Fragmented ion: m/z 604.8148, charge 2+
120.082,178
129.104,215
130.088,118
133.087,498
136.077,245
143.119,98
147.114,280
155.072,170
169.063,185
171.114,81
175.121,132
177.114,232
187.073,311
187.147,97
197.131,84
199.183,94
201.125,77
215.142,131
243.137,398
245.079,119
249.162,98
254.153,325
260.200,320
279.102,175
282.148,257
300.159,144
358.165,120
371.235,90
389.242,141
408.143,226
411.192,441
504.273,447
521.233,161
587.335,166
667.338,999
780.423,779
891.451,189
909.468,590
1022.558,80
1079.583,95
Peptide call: EGLELYDELK
Assignment confidence: 99%
PTMs: none
Molecular formula: C54H85N11O20
Calculated mass: 1207.5972 Da
Precursor mass error: +14.7 ppm
Matched intensity: 78%
Cleavages seen: 9 of 9
Measured neutral mass: 1207.615 Da
Order not fixed by the main ion series: none
Matched peaks:
m/z 667.338: y5+
m/z 780.423: y6+
m/z 909.468: y7+
m/z 504.273: y4+
m/z 411.192: b4-H2O+
m/z 243.137: int(LE)
m/z 260.200: y2+
m/z 187.073: b2+
m/z 147.114: y1+
m/z 282.148: b3-H2O+
m/z 136.077: immonium Y
m/z 408.143: int(YDE)
m/z 129.104: y1-H2O+
m/z 891.451: y7-H2O+
m/z 169.063: b2-H2O+
m/z 279.102: int(YD)
m/z 521.233: int(ELYD)
m/z 300.159: b3+
m/z 389.242: y3+
m/z 215.142: int(LE-CO)
m/z 358.165: int(DEL)
m/z 245.079: int(DE)
m/z 130.088: y1-NH3+
m/z 143.119: int(GL-CO)
m/z 1079.583: y9+
m/z 371.235: y3-H2O+
m/z 171.114: int(GL)
m/z 1022.558: y8+

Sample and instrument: Peptides were generated by digestion with trypsin. Acquisition: HCD on Orbitrap Fusion.